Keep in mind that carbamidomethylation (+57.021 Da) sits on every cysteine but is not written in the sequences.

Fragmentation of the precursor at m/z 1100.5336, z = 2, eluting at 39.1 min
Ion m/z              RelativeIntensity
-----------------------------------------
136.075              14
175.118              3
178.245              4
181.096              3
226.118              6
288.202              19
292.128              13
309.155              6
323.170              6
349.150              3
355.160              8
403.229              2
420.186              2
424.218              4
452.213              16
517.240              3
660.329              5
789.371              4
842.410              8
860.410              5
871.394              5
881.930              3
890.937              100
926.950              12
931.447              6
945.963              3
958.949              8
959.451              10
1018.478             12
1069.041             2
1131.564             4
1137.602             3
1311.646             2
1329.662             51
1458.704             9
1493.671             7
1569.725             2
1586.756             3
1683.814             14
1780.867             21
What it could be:
#1 AGYQPPQEPTLSAAEQEDLR: 99%
Modifications: none; Calculated mass: 2199.0444 Da; Residues whose order the peaks leave open: A1-Y3, P9-T10, Q16-E17
Interpreted peaks: 175.12 y1; 288.20 y2; 403.23 y3; 660.33 y5; 789.37 y6; 860.41 y7; 931.45 y8; 1018.48 y9; 1131.56 y10; 1329.66 y12; 1458.70 y13; 1586.76 y14; 1683.81 y15; 842.41 y15(2+); 1780.87 y16; 890.94 y16(2+); 292.13 b3; 420.19 b4; 517.24 b5; 871.39 b8; 1311.65 y12-18; 1569.73 y14-17; 881.93 y16-18(2+); 945.96 y17-18(2+); 226.12 internal QP; 323.17 internal QPP; 349.15 internal GYQ; 355.16 internal PQE; 452.21 internal PPQE; 136.08 immonium Y

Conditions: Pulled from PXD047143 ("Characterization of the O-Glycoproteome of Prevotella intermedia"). Sample species: Prevotella intermedia ATCC 25611 = DSM 20706. The sample: strain: ATCC 25611. The protease used was trypsin. These spectra were measured on Orbitrap Fusion Lumos.